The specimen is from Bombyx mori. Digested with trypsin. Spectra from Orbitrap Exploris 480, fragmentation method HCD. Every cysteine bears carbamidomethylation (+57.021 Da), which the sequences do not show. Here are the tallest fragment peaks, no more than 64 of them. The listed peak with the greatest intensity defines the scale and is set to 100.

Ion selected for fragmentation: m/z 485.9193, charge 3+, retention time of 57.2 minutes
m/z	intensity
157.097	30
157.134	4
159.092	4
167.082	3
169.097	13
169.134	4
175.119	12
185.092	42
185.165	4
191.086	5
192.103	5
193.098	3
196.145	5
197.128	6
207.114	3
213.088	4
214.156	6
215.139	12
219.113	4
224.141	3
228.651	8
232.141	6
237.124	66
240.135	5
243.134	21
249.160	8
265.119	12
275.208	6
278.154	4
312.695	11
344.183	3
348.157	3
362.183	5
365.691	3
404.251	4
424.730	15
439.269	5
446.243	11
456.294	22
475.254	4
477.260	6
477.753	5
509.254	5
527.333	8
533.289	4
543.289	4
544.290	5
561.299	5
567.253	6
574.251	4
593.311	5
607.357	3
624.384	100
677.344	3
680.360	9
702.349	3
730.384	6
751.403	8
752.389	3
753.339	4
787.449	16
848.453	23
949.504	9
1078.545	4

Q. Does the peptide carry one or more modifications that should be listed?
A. No modification to report.

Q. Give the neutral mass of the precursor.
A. By the relation M = (m/z − 1.00728) × 3, M is 1454.736 Da.

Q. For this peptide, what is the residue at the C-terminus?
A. Lysine [K].

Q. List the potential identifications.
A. TYIETPAFEEKK
Posterior probability: 99%
Also possible: -

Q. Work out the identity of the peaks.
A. 237.124 is a2; 265.119 is b2; 275.208 is y2; 344.183 is IET internal; 348.157 is AFE internal; 404.251 is y3; 424.730 is y7^2; 475.254 is y8^2; 533.289 is y4; 574.251 is PAFEE internal; 680.360 is y5; 702.349 is PAFEEK internal; 751.403 is y6; 848.453 is y7; 949.504 is y8; 1078.545 is y9

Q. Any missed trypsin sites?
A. The count is 1, after K11.